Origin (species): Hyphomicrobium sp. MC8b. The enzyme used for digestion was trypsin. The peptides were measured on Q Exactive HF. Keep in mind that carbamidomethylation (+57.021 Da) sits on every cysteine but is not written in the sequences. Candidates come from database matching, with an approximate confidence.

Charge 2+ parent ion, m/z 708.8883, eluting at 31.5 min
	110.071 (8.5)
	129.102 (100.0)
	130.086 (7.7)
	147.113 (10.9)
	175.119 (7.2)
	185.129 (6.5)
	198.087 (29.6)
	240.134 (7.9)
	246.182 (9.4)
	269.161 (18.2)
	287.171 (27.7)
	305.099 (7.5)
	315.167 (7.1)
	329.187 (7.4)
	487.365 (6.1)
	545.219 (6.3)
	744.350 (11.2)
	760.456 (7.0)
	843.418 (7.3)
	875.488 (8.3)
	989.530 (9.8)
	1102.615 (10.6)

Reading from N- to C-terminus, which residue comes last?
K (lysine).

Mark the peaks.
  147.113 y1
  246.182 y2
  487.365 y4
  760.456 y7
  875.488 y8
  989.530 y9
  1102.615 y10
  315.167 b4
  744.350 b8
  129.102 y1-H2O
  130.086 y1-NH3
  198.087 b3-H2O
  287.171 a4

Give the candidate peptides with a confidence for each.
1) GTGVLNDSDAKIVK	99%

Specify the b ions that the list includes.
b4 and b8.